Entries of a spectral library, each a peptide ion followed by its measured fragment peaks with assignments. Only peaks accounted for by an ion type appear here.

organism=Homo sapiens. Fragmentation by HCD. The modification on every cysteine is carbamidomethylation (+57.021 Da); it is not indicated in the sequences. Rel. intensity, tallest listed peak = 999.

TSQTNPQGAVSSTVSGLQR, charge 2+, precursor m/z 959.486
101.0716 196 imm Q
171.0768 30 b2-H2O
175.1195 98 y1
212.1035 72 int. NP
216.0984 61 int. SQ
226.1191 83 int. PQ
230.1144 55 int. QT
283.1410 31 int. PQG
299.1356 137 b3-H2O
303.1779 50 y2
317.1461 115 b3
326.1461 45 int. QTN-H2O
344.1572 44 int. QTN
354.1786 56 int. PQGA
400.1835 129 b4-H2O
418.1937 88 b4
453.2465 58 int. PQGAV
473.2834 83 y4
514.2264 158 b5-H2O
515.2148 41 b5-NH3
532.2374 110 b5
560.3161 194 y5
629.2913 26 b6
659.3842 74 y6
685.3594 41 y14-NH3^2+
693.8716 337 y14^2+
739.3388 25 b7-H2O
740.3235 32 b7-NH3
757.3511 38 b7
760.4336 70 y7
797.3386 36 b8-NH3
847.4648 126 y8
867.3997 24 b9-H2O
868.3803 44 b9-NH3
885.4094 40 b9
934.4967 441 y9
984.4778 33 b10
1033.5660 308 y10
1104.6022 133 y11
1161.6246 376 y12
1272.6591 31 y13-NH3
1289.6848 73 y13
1369.7074 51 y14-NH3
1386.7373 999 y14
1500.7819 112 y15
1601.8253 53 y16
Match confidence: 99%

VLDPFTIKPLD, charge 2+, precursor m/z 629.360
183.1489 44 int. PL-CO
185.0920 144 int. DP-CO
185.1647 988 a2
211.1437 118 int. PL
213.0867 115 int. DP
213.1595 567 b2
215.1388 80 int. TI
217.1335 284 int. PF-CO
229.1185 83 y2-H2O
242.1863 83 int. IK
245.1278 240 int. PF
249.1234 76 int. FT
343.2339 83 int. TIK
344.1805 411 y3
346.1760 326 int. PFT
360.1547 120 int. DPF
456.7630 341 y8-H2O^2+
459.2611 193 int. PFTI
461.2023 256 int. DPFT
465.7680 794 y8^2+
472.2767 631 y4
514.2769 73 y9-H2O^2+
523.2796 126 y9^2+
585.3608 215 y5
587.3561 324 int. PFTIK
686.4066 606 y6
833.4776 372 y7
912.5178 92 y8-H2O
930.5275 999 y8
1045.5559 542 y9
1158.6400 68 y10
Match confidence: 95%

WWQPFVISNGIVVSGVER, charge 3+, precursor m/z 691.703
101.0712 112 imm Q
120.0810 772 imm F
159.0916 197 imm W
171.1492 103 int. VV-CO
175.1190 313 y1
185.1651 71 int. VI-CO
199.1448 48 int. VV
201.1233 57 int. IS
202.0820 71 int. SN
213.1597 48 int. VI
217.1335 97 int. PF-CO
226.1183 59 int. QP
245.1280 155 int. PF
259.1039 122 int. SNG
285.1553 48 int. NGI
287.1356 65 y2-NH3
315.1439 56 int. WQ
344.1968 250 int. PFV
345.1675 123 a2
372.1860 77 int. ISNG
373.1634 186 b2
457.2791 78 int. PFVI
460.2503 175 y4
501.2237 129 b3
547.2827 558 y5
646.3522 636 y6
745.4219 999 y7
826.4094 59 b6-H2O
827.3945 48 b6-NH3
844.4111 140 b6
858.4976 57 y8
859.4963 59 y8 13C
915.5231 156 y9
1029.5631 74 y10
1116.5973 125 y11
Match confidence: 99%

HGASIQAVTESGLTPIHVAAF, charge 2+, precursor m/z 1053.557
110.0719 999 imm H
120.0814 113 imm F
143.1182 89 int. AV-CO
171.1133 88 int. AV
195.0882 430 b2
209.1401 110 int. HV-CO
237.1355 241 int. HV
248.1148 125 b3-H2O
266.1254 239 b3
308.1730 128 int. HVA
335.1480 107 b4-H2O
348.2035 179 int. PIH
353.1573 173 b4
379.2092 114 int. HVAA
412.2563 126 int. IQAV
438.2470 130 a5
447.2722 148 int. PIHV
448.2331 227 b5-H2O
466.2418 227 b5
518.3103 161 int. PIHVA
544.2894 385 y5
589.3464 166 int. PIHVAA
594.3004 342 b6
665.3375 317 b7
676.8472 89 b14^2+
754.4259 325 y7
764.4067 453 b8
841.4415 133 b17-H2O^2+
850.4430 971 b17^2+
855.4752 92 y8
865.4564 115 b9
899.9781 572 b18^2+
935.4964 593 b19^2+
971.0152 344 b20^2+
994.4978 172 b10
1044.5570 187 precursor-H2O^2+
1081.5258 101 b11
1112.6150 108 y11
1138.5531 87 b12
1223.6372 86 y12-H2O
1251.6371 223 b13
1334.6758 195 b14-H2O
1342.7047 195 y13
1352.6870 437 b14
1441.7833 111 y14
1512.8115 132 y15
1562.8224 387 b16
Match confidence: 99%